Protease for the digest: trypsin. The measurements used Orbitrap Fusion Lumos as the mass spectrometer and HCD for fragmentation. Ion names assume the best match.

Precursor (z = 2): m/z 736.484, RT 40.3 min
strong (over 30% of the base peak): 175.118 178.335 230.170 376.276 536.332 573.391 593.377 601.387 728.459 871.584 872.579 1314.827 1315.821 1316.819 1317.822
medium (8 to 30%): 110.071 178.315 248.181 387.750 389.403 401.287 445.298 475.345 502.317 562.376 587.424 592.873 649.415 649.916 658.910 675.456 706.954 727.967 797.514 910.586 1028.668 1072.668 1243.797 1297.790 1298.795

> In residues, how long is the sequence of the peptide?
Peptide length = 10 residues.

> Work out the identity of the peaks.
376.28 y1 +K[+229.1629], 475.35 y2 +V, 562.38 y3 +S, 675.46 y4 +I, 871.58 y6 +PV, 445.30 b2 +SK[+229.1629], 502.32 b3 +G, 601.39 b4 +V, 797.51 b6 +PV, 910.59 b7 +I, 573.39 a4, 727.97 parent-NH3++, 230.17 cleaved tag

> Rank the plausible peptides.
{"SK[+229.1629]GVPVISVK[+229.1629]": "high, 99%"}

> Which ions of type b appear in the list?
b2, b3, b4, b6 and b7.

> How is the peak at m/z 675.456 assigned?
m/z 675.456 is labelled y4, which refers to the last 4 residues (ISVK), charge 1+.

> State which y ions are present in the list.
y1, y2, y3, y4 and y6.